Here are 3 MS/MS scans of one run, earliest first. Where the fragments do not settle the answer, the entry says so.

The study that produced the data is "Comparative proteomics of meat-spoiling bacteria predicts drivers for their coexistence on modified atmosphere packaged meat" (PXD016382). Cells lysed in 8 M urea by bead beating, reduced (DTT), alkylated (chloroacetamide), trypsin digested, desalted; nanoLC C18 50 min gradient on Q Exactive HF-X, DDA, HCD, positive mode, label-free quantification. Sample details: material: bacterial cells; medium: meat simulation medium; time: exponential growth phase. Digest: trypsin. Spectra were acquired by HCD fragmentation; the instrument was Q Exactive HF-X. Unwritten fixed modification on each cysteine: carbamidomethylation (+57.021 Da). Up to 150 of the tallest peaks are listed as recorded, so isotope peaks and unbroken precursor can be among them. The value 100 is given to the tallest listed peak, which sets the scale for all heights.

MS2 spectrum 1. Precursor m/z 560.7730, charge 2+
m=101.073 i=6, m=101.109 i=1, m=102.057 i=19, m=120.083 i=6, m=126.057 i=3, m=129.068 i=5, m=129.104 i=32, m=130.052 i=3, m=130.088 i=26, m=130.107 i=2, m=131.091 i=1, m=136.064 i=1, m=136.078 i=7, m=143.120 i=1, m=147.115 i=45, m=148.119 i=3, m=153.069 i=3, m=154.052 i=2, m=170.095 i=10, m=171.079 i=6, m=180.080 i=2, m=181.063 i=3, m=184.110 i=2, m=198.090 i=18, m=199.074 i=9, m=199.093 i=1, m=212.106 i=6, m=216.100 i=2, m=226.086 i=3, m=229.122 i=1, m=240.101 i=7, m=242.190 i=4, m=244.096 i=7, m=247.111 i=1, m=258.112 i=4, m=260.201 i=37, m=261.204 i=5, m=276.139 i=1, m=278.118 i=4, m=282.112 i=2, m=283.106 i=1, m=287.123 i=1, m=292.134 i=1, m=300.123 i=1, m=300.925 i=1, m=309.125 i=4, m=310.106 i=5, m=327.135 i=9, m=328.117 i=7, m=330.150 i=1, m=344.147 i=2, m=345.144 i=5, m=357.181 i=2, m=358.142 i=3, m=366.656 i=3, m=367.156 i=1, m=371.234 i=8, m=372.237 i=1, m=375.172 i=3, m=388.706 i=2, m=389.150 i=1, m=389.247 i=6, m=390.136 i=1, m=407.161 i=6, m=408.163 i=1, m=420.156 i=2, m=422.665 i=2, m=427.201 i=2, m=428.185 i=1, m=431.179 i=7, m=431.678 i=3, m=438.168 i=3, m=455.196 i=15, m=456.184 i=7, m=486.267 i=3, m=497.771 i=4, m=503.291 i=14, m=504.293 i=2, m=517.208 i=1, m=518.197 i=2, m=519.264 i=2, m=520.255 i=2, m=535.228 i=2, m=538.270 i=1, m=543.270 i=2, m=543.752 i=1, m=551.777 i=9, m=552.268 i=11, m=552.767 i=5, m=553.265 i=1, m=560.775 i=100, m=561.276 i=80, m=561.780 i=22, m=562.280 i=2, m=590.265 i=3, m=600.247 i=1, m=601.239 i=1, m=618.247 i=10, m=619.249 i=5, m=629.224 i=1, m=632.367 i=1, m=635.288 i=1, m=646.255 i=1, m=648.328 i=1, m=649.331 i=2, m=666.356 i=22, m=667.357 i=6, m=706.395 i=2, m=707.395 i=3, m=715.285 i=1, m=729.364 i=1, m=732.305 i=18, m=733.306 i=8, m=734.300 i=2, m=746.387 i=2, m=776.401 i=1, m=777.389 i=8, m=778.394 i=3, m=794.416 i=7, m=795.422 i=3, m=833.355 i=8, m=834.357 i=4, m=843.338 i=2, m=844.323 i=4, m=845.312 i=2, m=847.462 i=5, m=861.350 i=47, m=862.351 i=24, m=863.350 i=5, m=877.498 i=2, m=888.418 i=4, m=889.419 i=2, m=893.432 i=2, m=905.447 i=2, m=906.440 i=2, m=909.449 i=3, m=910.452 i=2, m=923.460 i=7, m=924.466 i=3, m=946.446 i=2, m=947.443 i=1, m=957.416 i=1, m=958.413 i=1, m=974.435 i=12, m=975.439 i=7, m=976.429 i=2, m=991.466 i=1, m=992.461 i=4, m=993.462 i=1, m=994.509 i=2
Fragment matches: none made
Putative peptide: no confident match

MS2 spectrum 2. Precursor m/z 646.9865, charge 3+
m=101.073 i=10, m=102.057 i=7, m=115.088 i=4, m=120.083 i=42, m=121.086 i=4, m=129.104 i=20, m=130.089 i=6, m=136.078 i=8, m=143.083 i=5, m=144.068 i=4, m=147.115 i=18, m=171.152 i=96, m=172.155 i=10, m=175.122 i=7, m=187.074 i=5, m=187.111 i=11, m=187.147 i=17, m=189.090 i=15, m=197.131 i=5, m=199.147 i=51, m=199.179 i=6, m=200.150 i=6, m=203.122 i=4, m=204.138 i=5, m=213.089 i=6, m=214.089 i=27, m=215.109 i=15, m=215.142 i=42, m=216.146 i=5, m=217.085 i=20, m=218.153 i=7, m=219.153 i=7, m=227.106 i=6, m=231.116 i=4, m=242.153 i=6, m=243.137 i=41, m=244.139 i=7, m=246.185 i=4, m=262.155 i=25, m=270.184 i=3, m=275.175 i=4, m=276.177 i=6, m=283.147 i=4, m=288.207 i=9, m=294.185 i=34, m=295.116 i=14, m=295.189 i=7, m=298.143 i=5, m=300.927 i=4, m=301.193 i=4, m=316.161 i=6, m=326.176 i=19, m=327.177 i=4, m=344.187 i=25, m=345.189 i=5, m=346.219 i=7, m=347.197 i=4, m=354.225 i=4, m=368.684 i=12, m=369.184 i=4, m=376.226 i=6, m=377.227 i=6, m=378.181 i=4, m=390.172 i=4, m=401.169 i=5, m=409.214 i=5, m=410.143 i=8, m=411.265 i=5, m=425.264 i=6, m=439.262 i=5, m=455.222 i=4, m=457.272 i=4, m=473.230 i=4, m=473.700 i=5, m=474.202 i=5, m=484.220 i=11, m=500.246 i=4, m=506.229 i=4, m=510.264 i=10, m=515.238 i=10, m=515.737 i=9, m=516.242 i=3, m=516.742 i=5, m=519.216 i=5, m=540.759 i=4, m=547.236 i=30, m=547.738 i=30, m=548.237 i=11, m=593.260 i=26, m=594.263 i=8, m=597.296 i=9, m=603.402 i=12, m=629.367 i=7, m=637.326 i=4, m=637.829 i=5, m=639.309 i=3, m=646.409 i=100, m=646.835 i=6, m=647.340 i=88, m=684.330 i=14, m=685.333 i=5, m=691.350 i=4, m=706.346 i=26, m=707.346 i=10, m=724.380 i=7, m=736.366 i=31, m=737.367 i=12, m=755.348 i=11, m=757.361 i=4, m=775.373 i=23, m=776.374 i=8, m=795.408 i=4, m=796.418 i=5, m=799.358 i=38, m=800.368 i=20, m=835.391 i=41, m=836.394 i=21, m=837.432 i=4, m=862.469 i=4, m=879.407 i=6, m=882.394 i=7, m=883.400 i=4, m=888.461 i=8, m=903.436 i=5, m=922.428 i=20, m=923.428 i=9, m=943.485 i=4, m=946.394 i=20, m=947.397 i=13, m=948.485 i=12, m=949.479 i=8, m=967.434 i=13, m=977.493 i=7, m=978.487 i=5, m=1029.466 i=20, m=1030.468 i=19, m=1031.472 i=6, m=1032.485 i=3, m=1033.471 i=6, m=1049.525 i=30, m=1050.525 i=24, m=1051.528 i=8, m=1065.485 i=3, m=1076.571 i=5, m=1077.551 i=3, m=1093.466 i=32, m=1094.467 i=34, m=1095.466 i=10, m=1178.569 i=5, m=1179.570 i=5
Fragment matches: none made
Putative peptide: no confident match

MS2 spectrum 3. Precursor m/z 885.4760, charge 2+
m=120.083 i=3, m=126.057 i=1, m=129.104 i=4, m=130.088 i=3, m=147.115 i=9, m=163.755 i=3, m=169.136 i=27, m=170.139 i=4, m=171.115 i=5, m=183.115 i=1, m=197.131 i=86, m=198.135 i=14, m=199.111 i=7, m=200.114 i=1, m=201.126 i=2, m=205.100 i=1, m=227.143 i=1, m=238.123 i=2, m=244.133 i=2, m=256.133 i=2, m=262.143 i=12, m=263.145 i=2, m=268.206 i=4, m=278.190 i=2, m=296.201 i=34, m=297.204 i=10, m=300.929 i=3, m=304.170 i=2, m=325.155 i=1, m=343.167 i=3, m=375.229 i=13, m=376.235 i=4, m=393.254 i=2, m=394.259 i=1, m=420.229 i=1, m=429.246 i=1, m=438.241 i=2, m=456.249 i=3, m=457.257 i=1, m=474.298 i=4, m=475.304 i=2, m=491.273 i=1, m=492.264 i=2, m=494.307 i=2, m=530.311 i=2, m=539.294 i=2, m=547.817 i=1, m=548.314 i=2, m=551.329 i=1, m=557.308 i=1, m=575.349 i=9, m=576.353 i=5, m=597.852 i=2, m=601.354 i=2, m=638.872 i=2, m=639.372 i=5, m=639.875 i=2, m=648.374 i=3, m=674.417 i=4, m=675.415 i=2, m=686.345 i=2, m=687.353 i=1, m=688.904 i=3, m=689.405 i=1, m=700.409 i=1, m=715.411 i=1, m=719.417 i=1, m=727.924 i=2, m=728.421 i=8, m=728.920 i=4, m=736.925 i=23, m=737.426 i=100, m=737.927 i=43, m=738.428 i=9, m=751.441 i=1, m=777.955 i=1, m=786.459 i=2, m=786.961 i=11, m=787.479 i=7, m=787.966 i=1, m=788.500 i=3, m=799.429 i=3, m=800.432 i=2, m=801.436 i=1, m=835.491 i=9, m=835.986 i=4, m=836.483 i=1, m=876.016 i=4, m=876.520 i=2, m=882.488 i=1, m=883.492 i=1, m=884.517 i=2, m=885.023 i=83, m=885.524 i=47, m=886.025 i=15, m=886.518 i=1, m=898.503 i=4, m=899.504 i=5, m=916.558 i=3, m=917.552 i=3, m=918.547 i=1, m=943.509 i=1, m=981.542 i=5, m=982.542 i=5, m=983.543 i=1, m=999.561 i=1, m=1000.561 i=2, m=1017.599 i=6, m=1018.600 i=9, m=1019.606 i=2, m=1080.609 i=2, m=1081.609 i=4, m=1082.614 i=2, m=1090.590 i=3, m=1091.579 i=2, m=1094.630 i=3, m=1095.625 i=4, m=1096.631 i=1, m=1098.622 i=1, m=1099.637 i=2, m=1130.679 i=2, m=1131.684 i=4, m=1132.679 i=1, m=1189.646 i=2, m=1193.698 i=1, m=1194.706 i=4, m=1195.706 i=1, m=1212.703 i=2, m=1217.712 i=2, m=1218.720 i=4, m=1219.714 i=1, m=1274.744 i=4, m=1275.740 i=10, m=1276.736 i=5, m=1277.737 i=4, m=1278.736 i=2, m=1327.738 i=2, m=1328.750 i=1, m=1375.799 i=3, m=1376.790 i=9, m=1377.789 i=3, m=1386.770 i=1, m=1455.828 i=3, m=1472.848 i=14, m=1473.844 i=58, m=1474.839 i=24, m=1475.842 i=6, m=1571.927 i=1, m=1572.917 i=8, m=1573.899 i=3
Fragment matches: none made
Putative peptide: none found